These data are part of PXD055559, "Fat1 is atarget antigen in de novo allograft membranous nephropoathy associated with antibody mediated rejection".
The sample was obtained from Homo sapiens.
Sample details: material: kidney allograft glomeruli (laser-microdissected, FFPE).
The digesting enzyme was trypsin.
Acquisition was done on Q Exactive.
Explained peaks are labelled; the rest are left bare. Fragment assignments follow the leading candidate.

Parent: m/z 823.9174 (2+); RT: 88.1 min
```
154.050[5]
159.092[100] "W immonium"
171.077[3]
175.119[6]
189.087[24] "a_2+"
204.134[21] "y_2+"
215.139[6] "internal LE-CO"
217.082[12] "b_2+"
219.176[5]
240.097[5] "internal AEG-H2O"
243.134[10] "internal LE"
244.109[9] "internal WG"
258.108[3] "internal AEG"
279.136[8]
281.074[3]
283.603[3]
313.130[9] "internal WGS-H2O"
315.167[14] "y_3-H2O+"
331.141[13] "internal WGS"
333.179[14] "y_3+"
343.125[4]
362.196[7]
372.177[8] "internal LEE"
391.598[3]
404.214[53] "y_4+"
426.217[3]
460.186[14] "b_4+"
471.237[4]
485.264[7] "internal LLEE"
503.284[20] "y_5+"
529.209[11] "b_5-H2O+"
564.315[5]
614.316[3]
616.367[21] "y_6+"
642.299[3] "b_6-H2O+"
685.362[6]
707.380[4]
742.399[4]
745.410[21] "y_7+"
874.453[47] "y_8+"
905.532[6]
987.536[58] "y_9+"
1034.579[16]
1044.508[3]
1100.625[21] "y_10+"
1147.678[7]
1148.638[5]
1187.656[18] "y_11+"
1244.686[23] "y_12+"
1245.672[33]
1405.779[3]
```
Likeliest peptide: SEWGSLLEELVAEGK
Match confidence: 99%
Modified residues: none
Molecular formula: C73H115N17O26
Theoretical neutral mass: 1645.8199 Da
Matched intensity: 79%
Bond coverage: 12 of 14
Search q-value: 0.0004
Species: Homo sapiens